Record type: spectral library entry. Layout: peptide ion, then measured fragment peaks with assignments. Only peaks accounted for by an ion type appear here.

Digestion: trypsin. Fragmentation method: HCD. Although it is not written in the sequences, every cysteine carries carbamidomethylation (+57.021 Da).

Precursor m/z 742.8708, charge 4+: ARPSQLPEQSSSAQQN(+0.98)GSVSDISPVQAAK
[159.112,7] <SV-CO internal>
[187.107,7] <SV internal>
[211.119,19] <b2-NH3>
[218.150,7] <y2>
[227.102,9] <PE internal>
[228.146,8] <b2>
[289.187,11] <y3>
[307.187,35] <y6^2>
[313.151,8] <PSQ internal>
[325.187,13] <PVQ internal>
[327.188,7] <b6^2>
[350.703,13] <y7^2>
[355.161,11] <PEQ internal>
[417.245,10] <y4>
[504.267,9] <b9^2>
[540.287,21] <b5>
[547.783,16] <b10^2>
[613.365,73] <y6>
[625.379,30] <a6>
[653.373,70] <b6>
[700.397,100] <y7>
[751.375,8] <y15^2>
[798.392,19] <b15^2>
[813.483,22] <y8>
[879.469,20] <b8>
[884.415,6] <b17^2>
[918.930,15] <b18-H2O^2>
[927.937,9] <b18^2>
[928.508,18] <y9>
[977.469,15] <b19^2>
[1007.528,10] <b9>
[1015.542,54] <y10>
[1078.494,45] <b21^2>
[1114.606,6] <y11>
[1135.040,8] <b22^2>
[1201.637,7] <y12>
Probability correct: 95%